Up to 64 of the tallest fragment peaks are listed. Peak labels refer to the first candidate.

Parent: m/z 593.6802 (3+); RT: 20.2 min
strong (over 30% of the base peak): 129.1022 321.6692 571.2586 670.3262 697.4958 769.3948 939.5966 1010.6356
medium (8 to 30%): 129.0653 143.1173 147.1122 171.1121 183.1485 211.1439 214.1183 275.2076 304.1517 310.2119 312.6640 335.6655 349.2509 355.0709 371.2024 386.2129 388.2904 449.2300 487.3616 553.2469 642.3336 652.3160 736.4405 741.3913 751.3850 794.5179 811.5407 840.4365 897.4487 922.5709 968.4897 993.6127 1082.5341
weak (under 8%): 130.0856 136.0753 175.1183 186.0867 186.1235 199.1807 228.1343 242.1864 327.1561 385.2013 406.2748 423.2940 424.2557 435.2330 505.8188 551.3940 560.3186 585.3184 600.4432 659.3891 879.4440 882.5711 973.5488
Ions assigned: internal-AG = 129.07, y1-H2O = 129.10, y1-NH3 = 130.09, internal-VA-CO = 143.12, y1 = 147.11, internal-VA = 171.11, internal-PI-CO = 183.15, internal-AN = 186.09, internal-NV-CO = 186.12, internal-PI = 211.14, internal-NV = 214.12, internal-VAG = 228.13, internal-LK = 242.19, y2 = 275.21, internal-PIV = 310.21, b6-NH3^2+ = 327.16, b6^2+ = 335.67, y6^2+ = 349.25, b7^2+ = 385.20, y3 = 388.29, y7^2+ = 406.27, internal-PIVL = 423.29, internal-NPIV = 424.26, b9^2+ = 449.23, y4 = 487.36, y10^2+ = 505.82, internal-PIVLK = 551.39, b5-H2O = 553.25, b5 = 571.26, y5 = 600.44, a6 = 642.33, b6-H2O = 652.32, b6 = 670.33, y6 = 697.50, b7-H2O = 751.39, b7 = 769.39, y7-NH3 = 794.52, y7 = 811.54, b8 = 840.44, b9-H2O = 879.44, y8 = 882.57, b9 = 897.45, y9-NH3 = 922.57, y9 = 939.60, b10 = 968.49, y10-NH3 = 993.61, y10 = 1010.64, b11 = 1082.53
Candidate sequences:
1. EGNRNVVAGANPIVLKK | 99%
Precursor mass error: +1.4 ppm
Intensity explained: 82%
Bonds covered: 12 of 16
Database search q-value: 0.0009
Measured neutral mass: 1778.019 Da
Stretches of unproven order: E1-N5

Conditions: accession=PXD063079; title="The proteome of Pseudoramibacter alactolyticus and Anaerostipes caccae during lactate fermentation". Organisms in this study: Anaerostipes caccae and Pseudoramibacter alactolyticus. Recorded for this sample: material: cells; time: mid-exponential phase. The digest was prepared with trypsin. Mass spectrometer Q Exactive, fragmentation HCD.